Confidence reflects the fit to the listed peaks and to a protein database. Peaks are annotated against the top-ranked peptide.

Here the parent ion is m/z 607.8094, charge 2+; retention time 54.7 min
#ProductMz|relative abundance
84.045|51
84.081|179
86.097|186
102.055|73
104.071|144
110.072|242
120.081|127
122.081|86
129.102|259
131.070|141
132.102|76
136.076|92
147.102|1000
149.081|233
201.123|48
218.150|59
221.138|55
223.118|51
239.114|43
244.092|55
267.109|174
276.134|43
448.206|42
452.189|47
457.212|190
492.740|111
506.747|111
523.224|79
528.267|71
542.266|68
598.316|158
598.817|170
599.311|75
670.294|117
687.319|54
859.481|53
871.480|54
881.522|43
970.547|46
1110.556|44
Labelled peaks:
| m/z | ion |
|---|---|
| 132.102 | y1 +L |
| 267.109 | b2 +HE |
| 452.189 | b4 +NA |
| 523.224 | b5 +A |
| 670.294 | b6 +F |
| 457.212 | b8++ +KD |
| 506.747 | b9++ +V |
| 542.266 | b10++ +A |
| 448.206 | b8-H2O++ |
| 239.114 | a2 |
| 84.045 | immonium E-H2O |
| 84.081 | immonium K-NH3 |
| 86.097 | immonium L/I |
| 102.055 | immonium E |
| 110.072 | immonium H |
| 120.081 | immonium F |
Best candidate: HENAAFKDVAL (confidence 99%)
Explained intensity: 36%
Backbone bonds with an ion: 7 of 10
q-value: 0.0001

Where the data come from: Sampled organism(s): Homo sapiens. Sample conditions: strain: HMy2.C1R transfected with HLA-B*40:02; material: B lymphoblastoid cells; extract: HLA class I-bound peptides (W6/32 immunoaffinity, acid elution). Prep note: protease digestion skipped. Recorded with HCD fragmentation (instrument: Q Exactive).